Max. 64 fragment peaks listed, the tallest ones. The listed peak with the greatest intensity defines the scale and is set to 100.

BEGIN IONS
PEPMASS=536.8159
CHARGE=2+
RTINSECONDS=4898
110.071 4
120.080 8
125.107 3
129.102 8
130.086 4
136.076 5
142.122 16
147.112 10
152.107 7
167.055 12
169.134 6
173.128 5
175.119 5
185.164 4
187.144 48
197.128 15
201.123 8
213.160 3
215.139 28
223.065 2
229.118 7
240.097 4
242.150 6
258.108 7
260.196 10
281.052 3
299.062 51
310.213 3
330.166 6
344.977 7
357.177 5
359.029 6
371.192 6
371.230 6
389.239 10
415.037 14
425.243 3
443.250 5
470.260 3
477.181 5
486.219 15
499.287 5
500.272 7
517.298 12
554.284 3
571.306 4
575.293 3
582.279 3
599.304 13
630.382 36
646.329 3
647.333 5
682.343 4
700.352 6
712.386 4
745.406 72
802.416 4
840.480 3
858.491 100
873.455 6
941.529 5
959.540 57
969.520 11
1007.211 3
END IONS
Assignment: LTLDLQELK
Probability correct: 0.99
Precursor error: -0.3 ppm
Matched intensity: 68%
Protein match: Dynein regulatory complex subunit 4 (g.20237, A0A1B6FRT5)
Neutral mass: 1071.617 Da
Annotation: 147.112 y1 +K, 260.196 y2 +L, 389.239 y3 +E, 517.298 y4 +Q, 630.382 y5 +L, 745.406 y6 +D, 858.491 y7 +L, 959.540 y8 +T, 215.139 b2 +LT, 443.250 b4 +LD, 129.102 y1-H2O, 130.086 y1-NH3, 371.230 y3-H2O, 499.287 y4-H2O, 500.272 y4-NH3, 840.480 y7-H2O, 941.529 y8-H2O, 197.128 b2-H2O, 310.213 b3-H2O, 425.243 b4-H2O, 187.144 a2, 201.123 internal-LD-CO, 229.118 internal-LD, 240.097 internal-QE-H2O, 242.150 internal-LQ, 258.108 internal-QE, 330.166 internal-TLD, 357.177 internal-DLQ, 371.192 internal-LQE, 470.260 internal-LDLQ, 486.219 internal-DLQE

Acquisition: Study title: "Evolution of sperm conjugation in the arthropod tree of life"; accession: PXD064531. Peptides were produced with trypsin as the protease. Instrument of acquisition: Orbitrap Fusion Lumos.